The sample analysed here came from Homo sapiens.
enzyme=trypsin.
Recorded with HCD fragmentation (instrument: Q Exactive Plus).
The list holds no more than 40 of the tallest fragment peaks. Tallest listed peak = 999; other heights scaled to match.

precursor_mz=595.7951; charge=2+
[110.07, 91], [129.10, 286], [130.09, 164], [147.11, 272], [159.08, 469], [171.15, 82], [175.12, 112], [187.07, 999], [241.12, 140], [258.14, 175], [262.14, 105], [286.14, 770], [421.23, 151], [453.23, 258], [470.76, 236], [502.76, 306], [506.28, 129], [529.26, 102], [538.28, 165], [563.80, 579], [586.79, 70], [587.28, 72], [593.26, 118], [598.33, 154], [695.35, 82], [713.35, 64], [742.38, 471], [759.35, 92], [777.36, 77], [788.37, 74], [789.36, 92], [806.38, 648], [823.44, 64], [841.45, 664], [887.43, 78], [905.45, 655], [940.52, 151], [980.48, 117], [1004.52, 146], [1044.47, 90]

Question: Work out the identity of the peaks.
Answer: y1 (147.11), y2 (262.14), y5 (593.26), y7 (806.38), y8 (905.45), y8++ (453.23), y9 (1004.52), y9++ (502.76), y10++ (538.28), b2 (187.07), b3 (286.14), b6 (598.33), b10 (1044.47), y1-H2O (129.10), y1-NH3 (130.09), y5-CH4SO (529.26), y7-CH4SO (742.38), y7-H2O (788.37), y7-NH3 (789.36), y8-CH4SO (841.45), y8-H2O (887.43), y8-CH4SO++ (421.23), y9-CH4SO (940.52), y9-CH4SO++ (470.76), y10-CH4SO++ (506.28), b10-CH4SO (980.48), a2 (159.08), a3 (258.14), parent-CH4SO++ (563.80), parent-H2O++ (586.79), parent-NH3++ (587.28)

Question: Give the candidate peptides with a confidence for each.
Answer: DAVVGRPSM(ox)DK, probability 0.99

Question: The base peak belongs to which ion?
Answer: What appears at m/z 187.07 is b2, namely the first 2 residues (DA), charge 1+.

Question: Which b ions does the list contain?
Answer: b2, b3, b6 and b10.